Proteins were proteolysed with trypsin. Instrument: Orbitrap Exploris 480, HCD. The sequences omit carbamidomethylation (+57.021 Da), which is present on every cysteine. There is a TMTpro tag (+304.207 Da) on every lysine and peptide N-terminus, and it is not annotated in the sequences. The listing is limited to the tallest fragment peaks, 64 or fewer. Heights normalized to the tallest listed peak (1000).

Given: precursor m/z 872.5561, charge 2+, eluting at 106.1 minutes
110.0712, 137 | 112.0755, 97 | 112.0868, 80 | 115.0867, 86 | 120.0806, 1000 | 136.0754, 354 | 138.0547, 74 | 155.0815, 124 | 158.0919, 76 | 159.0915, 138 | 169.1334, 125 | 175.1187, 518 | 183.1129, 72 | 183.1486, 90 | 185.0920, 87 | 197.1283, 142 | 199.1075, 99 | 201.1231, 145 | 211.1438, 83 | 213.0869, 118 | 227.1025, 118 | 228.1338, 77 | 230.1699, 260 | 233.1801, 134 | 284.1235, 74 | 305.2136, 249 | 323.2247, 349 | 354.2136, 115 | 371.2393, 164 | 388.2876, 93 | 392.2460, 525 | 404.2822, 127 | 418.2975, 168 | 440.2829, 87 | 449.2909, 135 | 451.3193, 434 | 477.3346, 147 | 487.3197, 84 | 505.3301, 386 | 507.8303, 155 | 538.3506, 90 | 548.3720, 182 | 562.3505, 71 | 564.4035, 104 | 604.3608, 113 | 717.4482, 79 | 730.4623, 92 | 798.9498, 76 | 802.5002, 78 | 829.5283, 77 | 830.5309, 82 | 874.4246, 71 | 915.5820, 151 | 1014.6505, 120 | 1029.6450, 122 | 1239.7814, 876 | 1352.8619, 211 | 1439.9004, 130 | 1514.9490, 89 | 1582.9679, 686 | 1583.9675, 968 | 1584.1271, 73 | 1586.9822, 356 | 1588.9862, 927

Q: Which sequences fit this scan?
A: SLPISLVFLVPVR (almost certain)

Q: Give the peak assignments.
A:
  175.12 y1
  371.24 y3
  730.46 y6
  829.53 y7
  1029.65 y9
  1239.78 y11
  1352.86 y12
  392.25 b1
  505.33 b2
  802.50 b5
  915.58 b6
  1014.65 b7
  158.09 y1-NH3
  354.21 y3-NH3
  487.32 b2-H2O
  477.33 a2
  112.09 R-NH3 immonium
  120.08 F immonium
  305.21 tag ion
  830.53 y7 M+1

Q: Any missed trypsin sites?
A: None.

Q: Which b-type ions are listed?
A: b1, b2, b5, b6 and b7.

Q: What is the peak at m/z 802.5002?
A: That peak, m/z 802.5002, is b5: the first 5 residues (SLPIS), charge 1+.

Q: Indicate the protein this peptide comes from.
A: Integrin alpha-M (ITGAM, P11215), residues 964 to 976.